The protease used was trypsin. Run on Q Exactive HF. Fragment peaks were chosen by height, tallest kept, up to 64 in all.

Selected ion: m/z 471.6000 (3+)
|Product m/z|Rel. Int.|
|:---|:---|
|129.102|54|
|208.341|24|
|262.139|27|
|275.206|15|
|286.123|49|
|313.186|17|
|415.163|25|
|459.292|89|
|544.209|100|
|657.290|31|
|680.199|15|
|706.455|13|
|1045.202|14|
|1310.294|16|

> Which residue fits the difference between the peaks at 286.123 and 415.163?
Gap of 129.040 observed, consistent with residue mass 129.043 for glutamate (E).

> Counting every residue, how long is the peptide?
It has 12 residues.

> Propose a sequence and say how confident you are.
- (+26)-VC(cam)EEIAIIPSKK (highly likely, 90%)

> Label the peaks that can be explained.
129.102 y_1-H2O; 275.206 y_2; 286.123 b_2; 313.186 int. PSK; 415.163 b_3; 459.292 y_4; 544.209 b_4; 657.290 b_5

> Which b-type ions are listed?
b2, b3, b4 and b5.

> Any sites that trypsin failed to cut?
1, C-terminal to K11.

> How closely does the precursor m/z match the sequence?
Calc. m/z 471.5988, error +2.6 ppm.